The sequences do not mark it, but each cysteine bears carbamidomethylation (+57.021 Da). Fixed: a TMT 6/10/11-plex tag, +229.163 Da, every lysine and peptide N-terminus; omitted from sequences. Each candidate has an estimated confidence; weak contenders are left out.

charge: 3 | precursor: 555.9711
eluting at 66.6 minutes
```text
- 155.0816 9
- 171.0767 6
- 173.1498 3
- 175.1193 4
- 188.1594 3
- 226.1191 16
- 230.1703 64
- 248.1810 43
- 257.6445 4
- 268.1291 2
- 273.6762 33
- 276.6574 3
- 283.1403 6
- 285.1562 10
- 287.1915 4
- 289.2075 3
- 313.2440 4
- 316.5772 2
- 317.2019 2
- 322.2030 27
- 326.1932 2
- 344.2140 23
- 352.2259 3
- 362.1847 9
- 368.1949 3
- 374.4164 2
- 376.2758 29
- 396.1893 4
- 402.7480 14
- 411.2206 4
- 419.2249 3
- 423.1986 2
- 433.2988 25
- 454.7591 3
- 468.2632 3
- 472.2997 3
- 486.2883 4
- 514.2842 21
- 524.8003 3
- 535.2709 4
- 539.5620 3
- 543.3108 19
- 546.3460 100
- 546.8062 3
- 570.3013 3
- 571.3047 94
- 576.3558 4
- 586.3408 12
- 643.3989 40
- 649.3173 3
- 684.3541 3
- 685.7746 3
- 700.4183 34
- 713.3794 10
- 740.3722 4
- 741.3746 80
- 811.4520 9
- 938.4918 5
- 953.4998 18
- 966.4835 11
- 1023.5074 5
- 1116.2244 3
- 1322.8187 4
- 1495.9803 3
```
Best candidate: GGP(+15.99)GGP(+15.99)GPQGPP(+15.99)GK 0.75
Measured neutral mass: 1664.891 Da
Interpreted peaks:
- 155.08: internal GP
- 171.08: internal GP(+15.99)
- 226.12: internal PQ
- 230.17: whole tag
- 268.13: internal P(+15.99)GP
- 273.68: y3 2+
- 283.14: internal GPQ
- 287.19: b1
- 322.20: y4 2+
- 344.21: b2
- 376.28: y1
- 396.19: internal P(+15.99)GPQ
- 433.30: y2
- 454.76: y7-NH3 2+
- 486.29: a4
- 514.28: b4
- 543.31: a5
- 546.35: y3
- 571.30: b5
- 643.40: y4
- 684.35: b6
- 700.42: y5
- 713.38: a7
- 741.37: b7
- 811.45: y6-NH3
- 938.49: a9
- 966.48: b9
- 1023.51: b10

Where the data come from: Derived from Homo sapiens. Experimental condition: material: lung tissue; clinical group: never-smoker lung adenocarcinoma without EGFR or ALK alteration; extract: tryptic peptides, high-pH reversed-phase fraction, global proteome; fraction: 12. enzyme=trypsin. Fragmentation: HCD; instrument: Q Exactive.